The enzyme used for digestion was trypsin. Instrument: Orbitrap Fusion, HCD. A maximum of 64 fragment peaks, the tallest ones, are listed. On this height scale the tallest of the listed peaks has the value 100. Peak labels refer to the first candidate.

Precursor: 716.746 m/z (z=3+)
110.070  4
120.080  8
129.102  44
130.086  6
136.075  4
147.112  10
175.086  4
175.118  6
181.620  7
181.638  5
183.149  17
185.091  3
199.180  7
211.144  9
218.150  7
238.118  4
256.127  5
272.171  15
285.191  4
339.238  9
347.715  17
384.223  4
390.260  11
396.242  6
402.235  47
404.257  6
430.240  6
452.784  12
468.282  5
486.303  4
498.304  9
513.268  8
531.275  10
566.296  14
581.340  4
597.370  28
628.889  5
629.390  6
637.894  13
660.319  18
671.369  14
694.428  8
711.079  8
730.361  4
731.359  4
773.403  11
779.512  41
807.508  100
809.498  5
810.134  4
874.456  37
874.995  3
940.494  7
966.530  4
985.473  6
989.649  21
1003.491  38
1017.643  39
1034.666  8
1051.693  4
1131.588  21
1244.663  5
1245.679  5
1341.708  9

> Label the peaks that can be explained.
- y1-H2O, 129.102
- y1-NH3, 130.086
- y1, 147.112
- int PI-CO, 183.149
- int PS, 185.091
- a2, 199.180
- int PI, 211.144
- y2, 218.150
- int PSA-H2O, 238.118
- int PSA, 256.127
- int PIK, 339.238
- b6++, 347.715
- y4-H2O, 384.223
- y4, 402.235
- b7++, 404.257
- b8++, 452.784
- int PIKE, 468.282
- b4, 498.304
- y5-H2O, 513.268
- y5, 531.275
- y10++, 566.296
- b5, 597.370
- b11-H2O++, 628.889
- b11-H2O++ isotope, 629.390
- b11++, 637.894
- y6, 660.319
- y12++, 671.369
- b6, 694.428
- p-NH3+++, 711.079
- y7, 773.403
- a7, 779.512
- b7, 807.508
- y8, 874.456
- y9-H2O, 985.473
- a9, 989.649
- y9, 1003.491
- b9, 1017.643
- y10, 1131.588
- y11, 1244.663

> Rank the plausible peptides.
LLDRVPIPIKETLEEPSAK (0.99)

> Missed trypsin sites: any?
Total missed: 2 (after R4 and K10).

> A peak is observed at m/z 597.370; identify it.
The peak at m/z 597.370 is b5: the first 5 residues (LLDRV), charge 1+.